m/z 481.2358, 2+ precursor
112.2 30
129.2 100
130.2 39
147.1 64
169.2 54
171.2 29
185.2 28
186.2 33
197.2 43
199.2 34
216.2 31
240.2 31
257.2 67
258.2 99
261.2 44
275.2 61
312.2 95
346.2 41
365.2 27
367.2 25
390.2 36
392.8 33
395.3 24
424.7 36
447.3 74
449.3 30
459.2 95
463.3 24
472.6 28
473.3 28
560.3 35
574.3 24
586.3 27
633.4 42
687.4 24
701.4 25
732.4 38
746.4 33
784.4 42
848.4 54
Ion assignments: no assignments
Suggested sequence: unknown
Observed mass: 960.457 Da

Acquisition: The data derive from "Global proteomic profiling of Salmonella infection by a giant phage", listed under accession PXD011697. Sample conditions: organism: Salmonella enterica serovar Typhimurium; material: cells; medium: M9CA medium with glucose. The proteins underwent trypsin digestion. Spectra from Orbitrap Fusion Lumos. Low-resolution MS/MS; allow 0.5 m/z on fragment masses.